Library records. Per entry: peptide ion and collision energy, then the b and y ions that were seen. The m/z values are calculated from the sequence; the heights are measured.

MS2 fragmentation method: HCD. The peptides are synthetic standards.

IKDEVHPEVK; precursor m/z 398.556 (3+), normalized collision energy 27
m/z:147.113 | i:2300 | id:y1+; m/z:236.642 | i:1801 | id:y4++; m/z:242.186 | i:600 | id:b2+; m/z:246.181 | i:4800 | id:y2+
m/z:305.171 | i:800 | id:y5++; m/z:354.706 | i:1400 | id:y6++; m/z:357.213 | i:600 | id:b3+; m/z:361.695 | i:800 | id:b6++
m/z:375.224 | i:400 | id:y3+; m/z:410.222 | i:400 | id:b7++; m/z:419.227 | i:200 | id:y7++; m/z:472.277 | i:9199 | id:y4+
m/z:474.743 | i:1500 | id:b8++; m/z:476.740 | i:7598 | id:y8++; m/z:486.256 | i:300 | id:b4+; m/z:524.277 | i:400 | id:b9++
m/z:540.788 | i:10000 | id:y9++; m/z:585.324 | i:400 | id:b5+; m/z:708.404 | i:1000 | id:y6+; m/z:722.383 | i:800 | id:b6+
m/z:837.446 | i:700 | id:y7+; m/z:952.473 | i:2000 | id:y8+

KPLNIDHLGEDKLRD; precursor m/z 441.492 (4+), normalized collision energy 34
m/z:134.045 | i:700 | id:y1+; m/z:202.119 | i:200 | id:y3++; m/z:226.155 | i:600 | id:b2+; m/z:266.166 | i:2000 | id:y4++
m/z:290.146 | i:2400 | id:y2+; m/z:323.680 | i:4500 | id:y5++; m/z:339.239 | i:600 | id:b3+; m/z:361.524 | i:2200 | id:y9+++
m/z:399.867 | i:400 | id:y10+++; m/z:403.230 | i:9199 | id:y3+; m/z:409.730 | i:2100 | id:b7++; m/z:416.712 | i:4099 | id:y7++
m/z:437.561 | i:300 | id:y11+++; m/z:453.282 | i:1100 | id:b4+; m/z:466.272 | i:300 | id:b8++; m/z:473.254 | i:4299 | id:y8++
m/z:475.576 | i:400 | id:y12+++; m/z:494.782 | i:800 | id:b9++; m/z:513.271 | i:500 | id:y13+++; m/z:531.325 | i:4399 | id:y4+
m/z:541.783 | i:7100 | id:y9++; m/z:545.621 | i:7900 | id:y14+++; m/z:559.304 | i:500 | id:b10++; m/z:566.366 | i:500 | id:b5+
m/z:599.297 | i:4500 | id:y10++; m/z:616.817 | i:700 | id:b11++; m/z:646.352 | i:2900 | id:y5+; m/z:655.839 | i:2900 | id:y11++
m/z:681.393 | i:1500 | id:b6+; m/z:712.860 | i:10000 | id:y12++; m/z:769.402 | i:6401 | id:y13++; m/z:775.394 | i:1700 | id:y6+
m/z:818.452 | i:600 | id:b7+; m/z:832.416 | i:9102 | id:y7+; m/z:945.500 | i:2700 | id:y8+; m/z:1082.559 | i:700 | id:y9+
m/z:1197.586 | i:600 | id:y10+

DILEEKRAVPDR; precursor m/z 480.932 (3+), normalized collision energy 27
m/z:175.119 | i:600 | id:y1+; m/z:229.118 | i:1000 | id:b2+; m/z:342.202 | i:100 | id:b3+; m/z:387.199 | i:300 | id:y3+
m/z:421.254 | i:700 | id:y7++; m/z:485.775 | i:800 | id:y8++; m/z:486.267 | i:400 | id:y4+; m/z:550.296 | i:3000 | id:y9++
m/z:606.838 | i:10000 | id:y10++; m/z:633.838 | i:100 | id:b11++

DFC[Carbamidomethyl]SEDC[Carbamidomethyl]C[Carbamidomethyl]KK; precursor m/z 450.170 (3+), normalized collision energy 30
m/z:147.113 | i:1600 | id:y1+; m/z:263.103 | i:1200 | id:b2+; m/z:275.208 | i:900 | id:y2+; m/z:298.138 | i:900 | id:y4++
m/z:355.652 | i:1300 | id:y5++; m/z:420.173 | i:1000 | id:y6++; m/z:435.238 | i:1000 | id:y3+; m/z:463.689 | i:7100 | id:y7++
m/z:543.704 | i:10000 | id:y8++; m/z:595.269 | i:2400 | id:y4+; m/z:617.238 | i:500 | id:y9++; m/z:710.296 | i:3999 | id:y5+
m/z:839.339 | i:2900 | id:y6+; m/z:926.371 | i:2500 | id:y7+

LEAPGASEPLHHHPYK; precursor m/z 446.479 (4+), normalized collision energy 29
m/z:147.113 | i:5498 | id:y1+; m/z:243.134 | i:10000 | id:b2+; m/z:272.648 | i:600 | id:y4++; m/z:310.176 | i:2100 | id:y2+
m/z:314.171 | i:3201 | id:b3+; m/z:341.177 | i:900 | id:y5++; m/z:343.519 | i:1600 | id:y8+++; m/z:407.229 | i:8999 | id:y3+
m/z:409.706 | i:3000 | id:y6++; m/z:411.224 | i:1400 | id:b4+; m/z:468.245 | i:2400 | id:b5+; m/z:490.581 | i:8599 | id:y13+++
m/z:514.775 | i:8501 | id:y8++; m/z:539.282 | i:2100 | id:b6+; m/z:544.288 | i:1899 | id:y4+; m/z:622.812 | i:4099 | id:y10++
m/z:626.314 | i:700 | id:b7+; m/z:658.331 | i:1801 | id:y11++; m/z:681.347 | i:3101 | id:y5+; m/z:686.841 | i:7798 | id:y12++
m/z:735.368 | i:1500 | id:y13++; m/z:818.406 | i:1400 | id:y6+; m/z:1028.542 | i:900 | id:y8+

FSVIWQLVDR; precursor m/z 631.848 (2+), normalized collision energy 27
m/z:175.119 | i:600 | id:y1+; m/z:235.108 | i:1600 | id:b2+; m/z:290.146 | i:800 | id:y2+; m/z:334.176 | i:2400 | id:b3+
m/z:389.214 | i:1000 | id:y3+; m/z:408.722 | i:700 | id:y6++; m/z:447.260 | i:900 | id:b4+; m/z:465.264 | i:400 | id:y7++
m/z:502.298 | i:1400 | id:y4+; m/z:514.798 | i:300 | id:y8++; m/z:630.357 | i:3201 | id:y5+; m/z:633.340 | i:300 | id:b5+
m/z:761.398 | i:100 | id:b6+; m/z:816.436 | i:10000 | id:y6+; m/z:929.520 | i:4900 | id:y7+; m/z:1028.589 | i:1500 | id:y8+
m/z:1115.621 | i:700 | id:y9+